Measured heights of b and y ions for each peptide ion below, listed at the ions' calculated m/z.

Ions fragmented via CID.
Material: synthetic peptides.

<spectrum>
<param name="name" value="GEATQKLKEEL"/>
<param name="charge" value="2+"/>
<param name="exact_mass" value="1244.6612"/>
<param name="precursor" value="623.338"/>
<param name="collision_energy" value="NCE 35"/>
<mz>1059.604 988.567 985.531 887.520 856.489 759.461 728.394 631.366 594.827 557.791 530.306 518.282 494.787 493.269 487.215 444.263 428.748 390.187 359.156 261.145 258.108 187.071</mz>
<intensity>0.070 0.120 0.180 0.110 0.290 0.320 0.460 0.130 0.040 0.840 1.000 0.350 0.260 0.210 0.090 0.020 0.020 0.040 0.100 0.030 0.080 0.080</intensity>
<assignment>"y9" "y8" "b9" "y7" "b8" "y6" "b7" "y5" "y10 2+" "b10 2+" "y9 2+" "y4" "y8 2+" "b9 2+" "b5" "y7 2+" "b8 2+" "y3" "b4" "y2" "b3" "b2"</assignment>
</spectrum>

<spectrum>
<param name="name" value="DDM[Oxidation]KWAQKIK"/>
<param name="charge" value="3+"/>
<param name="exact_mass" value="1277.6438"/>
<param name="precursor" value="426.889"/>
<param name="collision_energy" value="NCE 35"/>
<mz>891.367 773.467 763.308 692.271 587.388 582.316 566.776 524.802 516.350 510.234 506.192 451.285 446.187 388.292 387.237 382.158 378.097 346.639 294.197 260.197 258.679 231.061 194.650 147.113 130.602</mz>
<intensity>0.023 0.035 0.023 0.035 0.256 0.221 0.198 0.849 0.360 0.047 0.047 0.151 0.023 1.000 0.151 0.256 0.093 0.058 0.140 0.058 0.047 0.163 0.012 0.070 0.093</intensity>
<assignment>"b7" "y6" "b6" "b5" "y5" "y9 2+" "b9 2+" "y8 2+" "y4" "b8 2+" "b4" "y7 2+" "b7 2+" "y3" "y6 2+" "b6 2+" "b3" "b5 2+" "y5 2+" "y2" "y4 2+" "b2" "y3 2+" "y1" "y2 2+"</assignment>
</spectrum>

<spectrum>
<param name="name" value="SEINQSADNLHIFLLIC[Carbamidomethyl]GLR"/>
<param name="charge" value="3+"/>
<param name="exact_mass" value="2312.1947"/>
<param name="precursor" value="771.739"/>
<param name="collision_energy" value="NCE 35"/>
<mz>1104.660 1072.491 1070.049 1049.067 1013.507 992.525 991.576 984.996 935.504 904.981 871.475 848.439 845.364 844.507 827.958 791.897 734.927 731.423 730.337 677.905 659.299 621.363 618.339 605.278 572.267 505.255 444.209 345.224 330.166</mz>
<intensity>0.030 0.010 0.020 0.430 0.010 1.000 0.080 0.080 0.260 0.040 0.800 0.050 0.040 0.060 0.290 0.110 0.100 0.100 0.020 0.020 0.030 0.060 0.120 0.020 0.070 0.090 0.030 0.030 0.050</intensity>
<assignment>"y9" "b10" "b19 2+" "y18 2+" "b18 2+" "y17 2+" "y8" "b17 2+" "y16 2+" "b16 2+" "y15 2+" "b15 2+" "b8" "y7" "y14 2+" "b14 2+" "y12 2+" "y6" "b7" "y11 2+" "b6" "y10 2+" "y5" "b11 2+" "b5" "y4" "b4" "y3" "b3"</assignment>
</spectrum>

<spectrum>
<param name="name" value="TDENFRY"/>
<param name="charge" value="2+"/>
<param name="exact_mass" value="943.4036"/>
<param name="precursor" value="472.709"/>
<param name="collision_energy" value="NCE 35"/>
<mz>843.363 763.337 728.336 607.236 599.294 485.251 460.167 422.185 382.172 364.672 346.124 338.182 217.082 182.081</mz>
<intensity>0.090 0.300 1.000 0.050 0.460 0.310 0.100 0.040 0.190 0.050 0.160 0.210 0.520 0.270</intensity>
<assignment>"y6" "b6" "y5" "b5" "y4" "y3" "b4" "y6 2+" "b6 2+" "y5 2+" "b3" "y2" "b2" "y1"</assignment>
</spectrum>

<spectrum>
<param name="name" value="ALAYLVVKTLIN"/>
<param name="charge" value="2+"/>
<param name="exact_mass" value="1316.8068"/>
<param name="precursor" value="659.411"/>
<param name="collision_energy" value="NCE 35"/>
<mz>1185.760 1133.693 1072.677 1062.656 959.592 899.592 858.545 786.508 730.450 687.440 631.381 623.892 593.384 588.372 567.350 536.842 532.313 480.300 460.277 450.300 419.229 359.229 256.166 246.145</mz>
<intensity>0.070 0.010 0.380 0.040 0.280 0.080 0.160 0.150 0.230 0.170 0.410 0.130 1.000 0.240 0.050 0.420 0.190 0.040 0.050 0.030 0.040 0.060 0.010 0.040</intensity>
<assignment>"b11" "y10" "b10" "y9" "b9" "y8" "b8" "y7" "b7" "y6" "b6" "y11 2+" "b11 2+" "y5" "y10 2+" "b10 2+" "b5" "b9 2+" "y4" "y8 2+" "b4" "y3" "b3" "y2"</assignment>
</spectrum>

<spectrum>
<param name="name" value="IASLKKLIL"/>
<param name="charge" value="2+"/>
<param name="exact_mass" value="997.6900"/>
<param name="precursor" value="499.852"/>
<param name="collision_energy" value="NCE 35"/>
<mz>885.613 867.603 814.576 754.519 727.544 641.434 614.460 513.340 486.365 443.310 434.305 407.792 385.245 377.763 364.276 358.270 272.160 245.186 185.128</mz>
<intensity>0.090 0.150 0.420 0.340 0.100 0.080 0.200 0.020 0.090 0.900 0.600 1.000 0.040 0.060 0.040 0.010 0.060 0.070 0.190</intensity>
<assignment>"y8" "b8" "y7" "b7" "y6" "b6" "y5" "b5" "y4" "y8 2+" "b8 2+" "y7 2+" "b4" "b7 2+" "y6 2+" "y3" "b3" "y2" "b2"</assignment>
</spectrum>

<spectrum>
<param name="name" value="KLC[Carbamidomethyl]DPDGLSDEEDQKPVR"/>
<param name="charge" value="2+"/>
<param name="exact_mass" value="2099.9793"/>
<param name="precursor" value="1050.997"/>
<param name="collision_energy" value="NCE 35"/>
<mz>1730.754 1699.777 1584.750 1474.600 1372.670 1359.573 1315.649 1230.531 1202.565 1115.533 1101.488 1000.506 986.461 963.941 899.429 871.463 865.881 850.392 792.879 786.345 744.352 742.421 729.324 686.839 658.328 627.394 517.244 499.335 402.217 371.240</mz>
<intensity>0.021 0.021 0.708 0.229 0.583 0.083 0.042 0.042 0.208 0.062 0.271 0.521 0.062 0.083 0.083 0.104 0.021 0.062 0.104 0.062 0.062 0.104 0.667 0.083 0.042 0.771 1.000 0.125 0.042 0.167</intensity>
<assignment>"b15" "y15" "y14" "b13" "y12" "b12" "y11" "b11" "y10" "y9" "b10" "y8" "b9" "b17 2+" "b8" "y7" "b15 2+" "y15 2+" "y14 2+" "b7" "y13 2+" "y6" "b6" "y12 2+" "y11 2+" "y5" "b4" "y4" "b3" "y3"</assignment>
</spectrum>

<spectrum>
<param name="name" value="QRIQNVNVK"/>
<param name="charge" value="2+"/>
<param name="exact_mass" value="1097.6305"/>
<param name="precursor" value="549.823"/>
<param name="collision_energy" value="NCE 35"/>
<mz>970.579 952.532 853.464 814.478 739.421 701.394 640.353 573.336 526.310 485.793 476.770 459.293 427.236 407.743 398.251 370.214 360.224 320.680 285.167 246.181</mz>
<intensity>0.545 1.000 0.773 0.182 0.591 0.091 0.273 0.182 0.455 1.000 0.591 0.273 0.455 0.091 0.045 0.273 0.409 0.091 0.182 0.182</intensity>
<assignment>"y8" "b8" "b7" "y7" "b6" "y6" "b5" "y5" "b4" "y8 2+" "b8 2+" "y4" "b7 2+" "y7 2+" "b3" "b6 2+" "y3" "b5 2+" "b2" "y2"</assignment>
</spectrum>

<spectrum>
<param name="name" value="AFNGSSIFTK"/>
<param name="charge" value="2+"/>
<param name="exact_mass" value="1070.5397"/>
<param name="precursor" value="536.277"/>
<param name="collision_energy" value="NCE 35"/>
<mz>925.441 853.441 824.394 739.398 682.377 677.325 595.345 508.313 500.759 477.209 427.224 395.229 390.177 333.156 248.160 219.113</mz>
<intensity>0.030 1.000 0.030 0.410 0.130 0.030 0.110 0.050 0.100 0.020 0.150 0.120 0.050 0.070 0.040 0.210</intensity>
<assignment>"b9" "y8" "b8" "y7" "y6" "b7" "y5" "y4" "y9 2+" "b5" "y8 2+" "y3" "b4" "b3" "y2" "b2"</assignment>
</spectrum>